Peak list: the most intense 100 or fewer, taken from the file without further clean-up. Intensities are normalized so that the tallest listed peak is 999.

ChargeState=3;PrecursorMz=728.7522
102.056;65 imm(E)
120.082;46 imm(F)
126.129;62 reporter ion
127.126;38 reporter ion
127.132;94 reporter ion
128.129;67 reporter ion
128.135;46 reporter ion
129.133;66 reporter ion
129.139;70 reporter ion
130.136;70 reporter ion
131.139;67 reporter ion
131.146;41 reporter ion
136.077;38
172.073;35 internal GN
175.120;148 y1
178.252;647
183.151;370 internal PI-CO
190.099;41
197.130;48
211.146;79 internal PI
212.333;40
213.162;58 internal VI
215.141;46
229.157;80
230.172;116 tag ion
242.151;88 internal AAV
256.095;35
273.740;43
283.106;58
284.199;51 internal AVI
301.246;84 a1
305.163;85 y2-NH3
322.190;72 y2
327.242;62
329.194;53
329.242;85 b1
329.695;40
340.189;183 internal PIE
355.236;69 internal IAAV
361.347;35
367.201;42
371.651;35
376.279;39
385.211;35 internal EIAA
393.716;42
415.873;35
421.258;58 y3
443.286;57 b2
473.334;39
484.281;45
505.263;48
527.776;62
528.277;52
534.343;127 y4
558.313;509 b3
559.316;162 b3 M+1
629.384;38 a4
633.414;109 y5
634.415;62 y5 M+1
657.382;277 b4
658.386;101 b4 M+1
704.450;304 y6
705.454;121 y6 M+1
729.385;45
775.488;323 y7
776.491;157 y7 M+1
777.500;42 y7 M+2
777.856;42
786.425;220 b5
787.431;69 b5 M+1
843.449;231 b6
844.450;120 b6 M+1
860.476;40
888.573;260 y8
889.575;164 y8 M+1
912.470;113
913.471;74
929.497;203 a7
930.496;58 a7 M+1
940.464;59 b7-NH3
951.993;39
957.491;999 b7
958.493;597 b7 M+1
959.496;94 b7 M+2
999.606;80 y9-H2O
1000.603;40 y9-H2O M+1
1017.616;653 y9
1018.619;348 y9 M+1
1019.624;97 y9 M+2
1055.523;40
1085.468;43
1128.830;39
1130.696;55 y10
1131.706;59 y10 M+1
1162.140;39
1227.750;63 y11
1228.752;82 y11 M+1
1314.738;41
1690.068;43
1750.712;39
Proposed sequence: [TMT6plex]-VNDVEGNPIEIAAVIVFR [secure, 99%]
Mods: a TMT 6/10/11-plex tag on the N-terminus | Molecular formula: C96[13C]4H163N24[15N]O29 | Error: +8.9 ppm | Intensity explained: 80% | Bond coverage: 17 of 17 | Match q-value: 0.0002 | Organism: Desulfitobacterium hafniense | Order not shown by the fragments: none

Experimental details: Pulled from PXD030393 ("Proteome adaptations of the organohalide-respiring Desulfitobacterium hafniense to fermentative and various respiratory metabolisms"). The biological material was derived from Desulfitobacterium hafniense DCB-2. For digestion, trypsin was used. Acquired on Orbitrap Fusion Lumos with HCD.